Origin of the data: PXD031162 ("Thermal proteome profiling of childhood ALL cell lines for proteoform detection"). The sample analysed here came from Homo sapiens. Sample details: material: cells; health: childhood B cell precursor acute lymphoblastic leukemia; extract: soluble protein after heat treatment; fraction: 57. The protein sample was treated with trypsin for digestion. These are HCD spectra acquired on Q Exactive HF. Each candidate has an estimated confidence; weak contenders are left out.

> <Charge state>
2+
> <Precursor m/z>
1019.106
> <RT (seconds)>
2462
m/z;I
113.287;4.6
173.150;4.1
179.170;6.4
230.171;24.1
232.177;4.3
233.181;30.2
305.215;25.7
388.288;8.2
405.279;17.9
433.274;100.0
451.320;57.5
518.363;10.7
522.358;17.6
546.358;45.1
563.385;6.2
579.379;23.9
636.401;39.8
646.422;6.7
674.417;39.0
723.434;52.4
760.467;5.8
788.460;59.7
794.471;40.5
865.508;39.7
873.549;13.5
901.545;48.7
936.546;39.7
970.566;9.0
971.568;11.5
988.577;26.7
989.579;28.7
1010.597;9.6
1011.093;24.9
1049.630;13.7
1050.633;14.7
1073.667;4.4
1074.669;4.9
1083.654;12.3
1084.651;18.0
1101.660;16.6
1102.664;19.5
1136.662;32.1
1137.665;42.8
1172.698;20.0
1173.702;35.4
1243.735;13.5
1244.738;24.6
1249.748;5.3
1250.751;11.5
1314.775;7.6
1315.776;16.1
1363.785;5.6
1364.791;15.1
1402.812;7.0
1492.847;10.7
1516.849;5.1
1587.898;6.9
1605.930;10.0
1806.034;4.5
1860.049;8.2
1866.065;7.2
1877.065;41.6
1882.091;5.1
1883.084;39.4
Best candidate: [TMTpro]-QLQNISLAAASGGAK[TMTpro]
P(correct): 0.99
Other contenders: nothing close
Intensity explained: 72%
Bonds covered: 14 of 14
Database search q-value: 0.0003
Protein match: Cytoplasmic dynein 1 heavy chain 1 (DYNC1H1, Q14204)
Residues: 4488-4502
Stretches of unproven order: none
Ions assigned: 305.215 = whole tag; 405.279 = a1; 433.274 = b1; 451.320 = y1; 518.363 = a2; 522.358 = y2; 546.358 = b2; 579.379 = y3; 636.401 = y4; 646.422 = a3; 674.417 = b3; 723.434 = y5; 760.467 = a4; 788.460 = b4; 794.471 = y6; 865.508 = y7; 873.549 = a5; 901.545 = b5; 936.546 = y8; 970.566 = b6-H2O; 988.577 = b6; 989.579 = b6 isotope; 1010.597 = precursor-NH3++; 1049.630 = y9; 1050.633 = y9 isotope; 1073.667 = a7; 1074.669 = a7 isotope; 1083.654 = b7-H2O; 1101.660 = b7; 1102.664 = b7 isotope; 1136.662 = y10; 1137.665 = y10 isotope; 1172.698 = b8; 1243.735 = b9; 1249.748 = y11; 1314.775 = b10; 1363.785 = y12; 1587.898 = y14-NH3